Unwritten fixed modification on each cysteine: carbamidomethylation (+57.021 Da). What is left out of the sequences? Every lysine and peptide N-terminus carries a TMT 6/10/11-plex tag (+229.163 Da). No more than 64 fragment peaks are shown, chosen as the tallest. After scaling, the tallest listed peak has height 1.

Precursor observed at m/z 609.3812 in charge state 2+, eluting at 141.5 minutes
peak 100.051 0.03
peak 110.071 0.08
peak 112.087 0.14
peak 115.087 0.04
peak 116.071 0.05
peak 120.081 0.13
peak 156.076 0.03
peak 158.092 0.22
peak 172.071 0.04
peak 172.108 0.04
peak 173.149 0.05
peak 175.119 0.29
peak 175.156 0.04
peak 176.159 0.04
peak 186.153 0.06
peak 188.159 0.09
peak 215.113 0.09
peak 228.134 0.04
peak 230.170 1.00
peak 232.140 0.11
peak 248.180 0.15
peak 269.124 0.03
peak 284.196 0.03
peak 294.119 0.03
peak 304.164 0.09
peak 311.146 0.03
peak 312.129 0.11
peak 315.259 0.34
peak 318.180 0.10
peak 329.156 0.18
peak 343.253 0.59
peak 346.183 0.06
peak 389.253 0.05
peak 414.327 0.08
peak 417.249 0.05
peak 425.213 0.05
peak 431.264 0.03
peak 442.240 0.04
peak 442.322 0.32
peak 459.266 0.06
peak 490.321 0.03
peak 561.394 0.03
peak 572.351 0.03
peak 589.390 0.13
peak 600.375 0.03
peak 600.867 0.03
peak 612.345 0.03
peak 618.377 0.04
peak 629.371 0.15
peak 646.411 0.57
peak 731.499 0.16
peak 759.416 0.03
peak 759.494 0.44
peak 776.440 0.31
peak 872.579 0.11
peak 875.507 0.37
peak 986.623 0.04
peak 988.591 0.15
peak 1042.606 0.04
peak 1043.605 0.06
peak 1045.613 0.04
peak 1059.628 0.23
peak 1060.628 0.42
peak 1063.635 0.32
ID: LVFGLLNGR (firm)
PTMs: only the fixed ones | Elemental formula: C54[13C]4H97N14[15N]O13 | Calculated monoisotopic mass: 1216.7495 Da | Share of listed intensity explained: 74% | Order not shown by the fragments: none
Peak labels: {"intact tag": 230.17, "b1": 343.25, "b4": 646.41, "b5": 759.49, "y8": 875.51, "a1": 315.26, "b2": 442.32, "y7": 776.44, "y1": 175.12, "y1-NH3": 158.09, "y3-NH3": 329.16, "a5": 731.50, "y6": 629.37, "Imm-R-NH3": 112.09, "Imm-F": 120.08, "b3": 589.39, "b6": 872.58, "y2": 232.14, "int(FGL)": 318.18, "int(VFG)": 304.16, "y2-NH3": 215.11, "a2": 414.33, "y4": 459.27, "y3": 346.18, "int(VFGL)": 417.25, "int(LN)": 228.13, "y4-NH3": 442.24, "b7": 986.62, "int(NG)": 172.07, "prec-H2O++": 600.38, "y5": 572.35, "int(FGLL)": 431.26, "y7-NH3": 759.42, "a3": 561.39, "y6-NH3": 612.35, "prec-NH3++": 600.87, "int(GLL)": 284.20}

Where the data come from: The sample was sourced from Mus musculus. Recorded for this sample: material: primary lung fibroblasts; tmt channels: control, hypoosmotic, hyperosmotic, low temperature, high temperature (duplicates) mixed in one run. Proteolytic enzyme: trypsin. MS instrument: Q Exactive | fragmentation: HCD.